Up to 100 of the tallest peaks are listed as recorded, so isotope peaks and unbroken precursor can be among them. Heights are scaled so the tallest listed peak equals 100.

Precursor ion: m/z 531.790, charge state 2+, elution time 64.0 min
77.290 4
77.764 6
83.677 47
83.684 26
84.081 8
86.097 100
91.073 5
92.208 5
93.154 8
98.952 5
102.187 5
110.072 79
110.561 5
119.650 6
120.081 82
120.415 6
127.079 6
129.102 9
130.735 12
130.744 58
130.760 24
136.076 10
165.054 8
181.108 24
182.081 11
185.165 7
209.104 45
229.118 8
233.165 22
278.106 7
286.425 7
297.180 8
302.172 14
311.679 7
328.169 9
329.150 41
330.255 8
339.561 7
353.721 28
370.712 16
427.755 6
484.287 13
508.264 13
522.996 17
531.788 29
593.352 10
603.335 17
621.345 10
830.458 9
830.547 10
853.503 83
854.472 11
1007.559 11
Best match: HANGKILFY, firm, 99%
Explained intensity: 49%
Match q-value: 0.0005
Protein match: Oncostatin-M-specific receptor subunit beta (OSMR, Q99650)
Location: 460-468
Observed mass: 1061.565 Da
Stretches of unproven order: H1-A2, N3-K5
Interpreted peaks:
m/z 84.081: immonium K-NH3
m/z 86.097: immonium L/I
m/z 110.072: immonium H
m/z 120.081: immonium F
m/z 136.076: immonium Y
m/z 181.108: a2
m/z 182.081: y1
m/z 209.104: b2
m/z 302.172: b6-H2O²⁺
m/z 329.150: y2
m/z 508.264: b5
m/z 531.788: p²⁺
m/z 593.352: a6
m/z 603.335: b6-H2O
m/z 621.345: b6
m/z 854.472: y7

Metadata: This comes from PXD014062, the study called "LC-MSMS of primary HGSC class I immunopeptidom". Organism of origin: Homo sapiens. The sample: material: ovarian tumor tissue; clinical group: high-grade serous ovarian carcinoma; extract: MHC class I immunoprecipitated peptides (W6/32). There was no protease digestion in this experiment. The instrument was Q Exactive HF.